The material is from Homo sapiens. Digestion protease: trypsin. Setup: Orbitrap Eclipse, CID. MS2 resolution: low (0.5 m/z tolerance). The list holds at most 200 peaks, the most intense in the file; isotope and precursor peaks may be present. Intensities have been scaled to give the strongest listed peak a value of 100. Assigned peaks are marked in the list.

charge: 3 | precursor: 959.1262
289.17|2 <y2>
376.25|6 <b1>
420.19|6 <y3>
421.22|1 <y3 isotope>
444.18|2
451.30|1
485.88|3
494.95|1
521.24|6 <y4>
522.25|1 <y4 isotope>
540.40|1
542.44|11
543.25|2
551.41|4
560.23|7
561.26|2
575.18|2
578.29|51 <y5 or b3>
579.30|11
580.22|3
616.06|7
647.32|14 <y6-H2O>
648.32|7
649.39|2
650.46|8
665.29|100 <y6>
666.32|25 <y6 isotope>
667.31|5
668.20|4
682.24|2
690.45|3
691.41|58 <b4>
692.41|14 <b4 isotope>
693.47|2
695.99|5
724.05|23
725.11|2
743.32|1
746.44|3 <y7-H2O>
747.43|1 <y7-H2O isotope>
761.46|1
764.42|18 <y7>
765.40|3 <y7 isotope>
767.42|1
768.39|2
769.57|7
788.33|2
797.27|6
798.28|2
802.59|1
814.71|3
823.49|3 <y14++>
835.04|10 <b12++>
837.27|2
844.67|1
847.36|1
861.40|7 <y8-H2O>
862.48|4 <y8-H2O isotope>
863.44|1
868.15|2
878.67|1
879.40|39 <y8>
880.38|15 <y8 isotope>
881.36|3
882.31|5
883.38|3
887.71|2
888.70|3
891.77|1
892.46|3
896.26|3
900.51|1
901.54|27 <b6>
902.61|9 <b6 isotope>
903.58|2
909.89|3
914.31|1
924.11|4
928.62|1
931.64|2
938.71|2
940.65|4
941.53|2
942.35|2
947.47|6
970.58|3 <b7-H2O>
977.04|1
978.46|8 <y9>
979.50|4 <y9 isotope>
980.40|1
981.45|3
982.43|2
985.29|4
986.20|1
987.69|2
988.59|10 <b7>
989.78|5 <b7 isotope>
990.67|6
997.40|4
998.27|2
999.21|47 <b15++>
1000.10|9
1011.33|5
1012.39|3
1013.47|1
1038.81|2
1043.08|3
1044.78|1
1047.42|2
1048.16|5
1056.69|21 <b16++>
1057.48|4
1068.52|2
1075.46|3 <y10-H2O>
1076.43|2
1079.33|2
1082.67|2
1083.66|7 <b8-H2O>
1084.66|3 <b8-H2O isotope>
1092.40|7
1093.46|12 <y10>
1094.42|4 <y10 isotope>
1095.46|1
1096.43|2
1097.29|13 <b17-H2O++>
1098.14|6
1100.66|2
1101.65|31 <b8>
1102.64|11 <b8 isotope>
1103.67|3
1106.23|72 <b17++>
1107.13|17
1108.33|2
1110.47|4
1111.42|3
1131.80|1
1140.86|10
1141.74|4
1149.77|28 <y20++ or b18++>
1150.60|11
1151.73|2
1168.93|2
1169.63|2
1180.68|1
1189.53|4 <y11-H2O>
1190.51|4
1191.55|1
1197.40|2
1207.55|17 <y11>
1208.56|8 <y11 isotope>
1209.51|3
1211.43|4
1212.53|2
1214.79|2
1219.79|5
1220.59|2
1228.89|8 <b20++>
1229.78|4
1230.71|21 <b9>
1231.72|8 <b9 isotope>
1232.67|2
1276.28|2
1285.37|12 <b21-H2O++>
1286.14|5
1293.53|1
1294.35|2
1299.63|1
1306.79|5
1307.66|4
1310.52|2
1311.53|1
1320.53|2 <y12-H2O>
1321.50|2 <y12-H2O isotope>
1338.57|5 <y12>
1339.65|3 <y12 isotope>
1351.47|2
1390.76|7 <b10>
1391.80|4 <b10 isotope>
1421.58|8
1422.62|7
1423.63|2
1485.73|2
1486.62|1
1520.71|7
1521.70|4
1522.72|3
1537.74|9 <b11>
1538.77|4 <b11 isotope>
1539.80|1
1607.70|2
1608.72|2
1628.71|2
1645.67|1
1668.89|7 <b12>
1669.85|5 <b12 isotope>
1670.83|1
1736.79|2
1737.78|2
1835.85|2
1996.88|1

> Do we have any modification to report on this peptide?
Yes, it carries a TMTpro tag on the N-terminus and carbamidomethylation on C10.

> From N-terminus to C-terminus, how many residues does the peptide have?
23 residues in total.

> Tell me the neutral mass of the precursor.
2874.357 Da, obtained as 3 × (m/z − 1.00728).

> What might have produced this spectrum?
1. [+304.2071]-ASDLPLSIEC[+57.0215]FMNDVDVSGTMNR - firm, 99%

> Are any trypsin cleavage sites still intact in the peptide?
None were missed.

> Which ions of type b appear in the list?
b1, b4, b6, b7, b8, b9, b10, b11, b12, b15, b16, b17 and b20.

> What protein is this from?
Heat shock 70 kDa protein 4 (HSPA4, P34932), residues 281 to 303.